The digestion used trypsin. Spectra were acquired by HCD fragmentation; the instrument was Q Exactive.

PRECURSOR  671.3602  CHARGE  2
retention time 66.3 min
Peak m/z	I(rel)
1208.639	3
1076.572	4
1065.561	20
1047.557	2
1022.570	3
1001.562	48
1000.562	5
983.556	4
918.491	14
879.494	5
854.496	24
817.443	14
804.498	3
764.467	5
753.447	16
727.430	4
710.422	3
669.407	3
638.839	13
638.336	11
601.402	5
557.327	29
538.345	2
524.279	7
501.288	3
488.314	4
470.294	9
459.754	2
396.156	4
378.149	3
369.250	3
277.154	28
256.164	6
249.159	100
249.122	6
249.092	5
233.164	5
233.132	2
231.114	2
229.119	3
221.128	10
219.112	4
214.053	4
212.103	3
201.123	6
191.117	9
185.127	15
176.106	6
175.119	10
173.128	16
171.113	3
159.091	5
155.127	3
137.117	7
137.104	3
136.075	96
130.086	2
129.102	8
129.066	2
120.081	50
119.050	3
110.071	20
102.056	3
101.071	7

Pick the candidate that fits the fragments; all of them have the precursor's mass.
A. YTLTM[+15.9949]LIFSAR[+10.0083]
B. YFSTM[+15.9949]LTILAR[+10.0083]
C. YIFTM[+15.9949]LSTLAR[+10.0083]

Candidate C, YIFTM[+15.9949]LSTLAR[+10.0083]. b and y ions that find a matching peak: 2 for A, 3 for B and 10 for C.

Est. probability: 99%
Fragment annotation: 249.159 -> a2; 136.075 -> imm(Y); 120.081 -> imm(F); 1001.562 -> y9-CH4SO; 557.327 -> y5; 277.154 -> b2; 854.496 -> y8-CH4SO; 1065.561 -> y9; 753.447 -> y7-CH4SO; 173.128 -> internal LS-CO; 185.127 -> y1; 918.491 -> y8; 817.443 -> y7; 221.128 -> internal FT-CO; 470.294 -> y4; 524.279 -> y9-H2O++; 256.164 -> y2; 201.123 -> internal LS; 249.122 -> internal FT; 249.092 -> internal TM[+15.9949]; 396.156 -> internal FTM[+15.9949]; 378.149 -> internal FTM[+15.9949]-H2O; 369.250 -> y3; 459.754 -> y8++; 231.114 -> internal FT-H2O; 1047.557 -> y9-H2O